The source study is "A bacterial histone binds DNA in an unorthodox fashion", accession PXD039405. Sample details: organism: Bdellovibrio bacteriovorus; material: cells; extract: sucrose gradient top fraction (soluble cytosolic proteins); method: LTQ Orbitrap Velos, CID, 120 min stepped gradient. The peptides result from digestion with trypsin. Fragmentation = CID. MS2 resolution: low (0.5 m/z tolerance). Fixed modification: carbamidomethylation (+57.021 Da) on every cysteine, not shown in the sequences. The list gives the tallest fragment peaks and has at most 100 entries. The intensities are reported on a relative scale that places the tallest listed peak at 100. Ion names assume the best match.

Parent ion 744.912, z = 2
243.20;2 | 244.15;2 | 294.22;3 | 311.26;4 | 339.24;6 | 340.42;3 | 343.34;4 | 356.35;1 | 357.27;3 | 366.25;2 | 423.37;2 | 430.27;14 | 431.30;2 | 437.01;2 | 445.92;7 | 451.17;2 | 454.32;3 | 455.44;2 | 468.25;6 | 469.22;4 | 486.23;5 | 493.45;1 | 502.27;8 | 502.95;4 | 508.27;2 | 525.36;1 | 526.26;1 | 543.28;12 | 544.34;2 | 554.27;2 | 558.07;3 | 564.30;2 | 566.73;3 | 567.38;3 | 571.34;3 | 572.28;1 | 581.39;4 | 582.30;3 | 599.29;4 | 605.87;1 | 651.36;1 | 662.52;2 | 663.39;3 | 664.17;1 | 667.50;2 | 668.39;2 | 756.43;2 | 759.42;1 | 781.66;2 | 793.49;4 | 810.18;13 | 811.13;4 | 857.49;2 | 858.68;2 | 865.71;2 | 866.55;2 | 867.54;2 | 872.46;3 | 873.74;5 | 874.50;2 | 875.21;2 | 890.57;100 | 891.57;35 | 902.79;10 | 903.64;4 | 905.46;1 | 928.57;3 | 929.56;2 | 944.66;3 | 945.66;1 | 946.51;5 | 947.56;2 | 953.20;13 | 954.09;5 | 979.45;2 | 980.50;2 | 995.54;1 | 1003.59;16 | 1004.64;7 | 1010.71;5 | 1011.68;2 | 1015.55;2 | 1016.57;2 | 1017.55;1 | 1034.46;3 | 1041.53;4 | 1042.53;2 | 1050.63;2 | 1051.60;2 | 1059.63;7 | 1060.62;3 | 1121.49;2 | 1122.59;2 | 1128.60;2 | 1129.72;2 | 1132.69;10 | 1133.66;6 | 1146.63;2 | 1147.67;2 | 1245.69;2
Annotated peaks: 343.34 y3 +PAR, 430.27 y4 +S, 543.28 y5 +L, 793.49 y7 +LH, 890.57 y8 +P, 445.92 y8²⁺, 1003.59 y9 +L, 502.27 y9²⁺, 1132.69 y10 +E, 244.15 b2 +EN, 357.27 b3 +I, 486.23 b4 +E, 599.29 b5 +L, 946.51 b8 +PLH, 1059.63 b9 +L, 1146.63 b10 +S, 663.39 y6-NH3, 872.46 y8-H2O, 339.24 b3-H2O, 468.25 b4-H2O, 581.39 b5-H2O, 928.57 b8-H2O, 1041.53 b9-H2O, 1128.60 b10-H2O, 571.34 a5, 431.30 y4+i, 544.34 y5+i, 891.57 y8+i, 947.56 b8+i, 1004.64 y9+i, 1060.62 b9+i, 1129.72 b10-H2O+i, 1133.66 y10+i, 1147.67 b10+i
Matches:
* ENIELPLHLSPAR	near certain
Monoisotopic mass: 1487.8096 Da
Matched intensity: 63%
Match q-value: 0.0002
Precursor neutral mass: 1487.809 Da
Order not fixed by the main ion series: E1-N2, L7-H8, P11-R13